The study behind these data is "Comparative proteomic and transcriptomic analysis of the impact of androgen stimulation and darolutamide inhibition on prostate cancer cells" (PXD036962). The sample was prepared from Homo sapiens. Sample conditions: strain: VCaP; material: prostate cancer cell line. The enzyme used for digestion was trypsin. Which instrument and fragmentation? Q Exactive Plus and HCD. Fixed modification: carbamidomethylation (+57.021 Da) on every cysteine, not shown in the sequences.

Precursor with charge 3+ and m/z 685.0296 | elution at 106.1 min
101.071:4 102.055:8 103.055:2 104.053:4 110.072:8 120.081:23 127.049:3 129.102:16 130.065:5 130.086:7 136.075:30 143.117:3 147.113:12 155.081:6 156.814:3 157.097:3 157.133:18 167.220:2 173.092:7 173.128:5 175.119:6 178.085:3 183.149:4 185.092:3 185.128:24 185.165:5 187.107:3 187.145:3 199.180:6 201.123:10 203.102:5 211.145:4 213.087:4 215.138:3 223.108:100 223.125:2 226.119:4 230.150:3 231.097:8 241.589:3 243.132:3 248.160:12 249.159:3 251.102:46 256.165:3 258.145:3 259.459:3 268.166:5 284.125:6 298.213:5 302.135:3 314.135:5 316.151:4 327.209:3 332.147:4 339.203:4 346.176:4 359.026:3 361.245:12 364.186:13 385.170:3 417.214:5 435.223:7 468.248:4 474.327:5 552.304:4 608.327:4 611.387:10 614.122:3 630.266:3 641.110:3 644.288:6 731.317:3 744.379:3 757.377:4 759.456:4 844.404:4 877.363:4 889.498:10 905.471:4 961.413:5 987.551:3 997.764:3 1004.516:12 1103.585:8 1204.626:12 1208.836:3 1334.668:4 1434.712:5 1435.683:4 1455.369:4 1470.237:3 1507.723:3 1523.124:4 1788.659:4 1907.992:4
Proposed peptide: SYLALATETVDMFHILTK - near certain, 99%
Formula: C94H149N21O28S
Theoretical neutral mass: 2052.0602 Da
Error: +3.3 ppm
Explained intensity: 73%
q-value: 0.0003
Protein match: Ubiquitin conjugation factor E4 B (UBE4B, O95155)
Position in protein: 1085-1102
Species: Homo sapiens
Observed mass: 2052.067 Da
Annotated peaks: imm(E) = 102.06, imm(M) = 104.05, imm(H) = 110.07, imm(F) = 120.08, y1-H2O = 129.10, y1-NH3 = 130.09, imm(Y) = 136.08, y1 = 147.11, internal-AT-H2O = 155.08, internal-LA-CO = 157.13, internal-AT = 173.09, internal-TV-CO = 173.13, internal-LA = 185.13, internal-LT-CO = 187.15, internal-TV = 201.12, internal-TE-CO = 203.10, internal-TE-H2O = 213.09, internal-LT = 215.14, a2 = 223.11, y2-H2O = 230.15, internal-TE = 231.10, y2 = 248.16, b2 = 251.10, internal-ALA = 256.17, internal-ATE-H2O = 284.13, internal-LAL = 298.21, internal-ATE = 302.14, internal-TET-H2O = 314.14, internal-TVD = 316.15, internal-TET = 332.15, b3-H2O = 346.18, y3 = 361.25, b3 = 364.19, b4-H2O = 417.21, b4 = 435.22, y4 = 474.33, y9²⁺ = 552.30, y5 = 611.39, y13-H2O²⁺ = 744.38, y7 = 889.50, y8 = 1004.52, y9 = 1103.59, y10 = 1204.63, y12 = 1434.71